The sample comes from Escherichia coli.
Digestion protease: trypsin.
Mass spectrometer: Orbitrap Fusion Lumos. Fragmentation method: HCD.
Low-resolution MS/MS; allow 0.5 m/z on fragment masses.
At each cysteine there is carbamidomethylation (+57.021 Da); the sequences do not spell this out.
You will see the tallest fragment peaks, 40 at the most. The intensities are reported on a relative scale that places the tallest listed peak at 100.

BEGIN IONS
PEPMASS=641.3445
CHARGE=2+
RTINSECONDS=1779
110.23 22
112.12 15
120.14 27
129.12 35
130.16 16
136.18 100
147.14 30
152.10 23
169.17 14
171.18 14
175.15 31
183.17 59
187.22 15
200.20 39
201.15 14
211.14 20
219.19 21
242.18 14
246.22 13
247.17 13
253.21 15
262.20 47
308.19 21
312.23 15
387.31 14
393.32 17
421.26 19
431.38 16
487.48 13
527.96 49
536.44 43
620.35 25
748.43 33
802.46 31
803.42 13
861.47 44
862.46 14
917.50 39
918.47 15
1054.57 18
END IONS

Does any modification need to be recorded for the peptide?
The answer is yes: cyclisation to pyroglutamate on the N-terminus.

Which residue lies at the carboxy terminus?
Arginine, i.e. R.

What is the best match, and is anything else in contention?
  (pyro)-QVPILQKDDSR: 0.99

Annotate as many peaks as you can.
112.12 is b1, 175.15 is y1, 183.17 is a2, 211.14 is b2, 262.20 is y2, 308.19 is b3, 393.32 is a4, 421.26 is b4, 431.38 is y7(2+), 536.44 is y9(2+), 620.35 is y5, 748.43 is y6, 861.47 is y7, 862.46 is y7 13C, 1054.57 is y9-NH3

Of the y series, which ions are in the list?
y1, y2, y5, y6, y7 and y9.

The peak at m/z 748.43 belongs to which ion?
Ion: y6. m/z: 748.43. Corresponds to the last 6 residues (QKDDSR), charge 1+.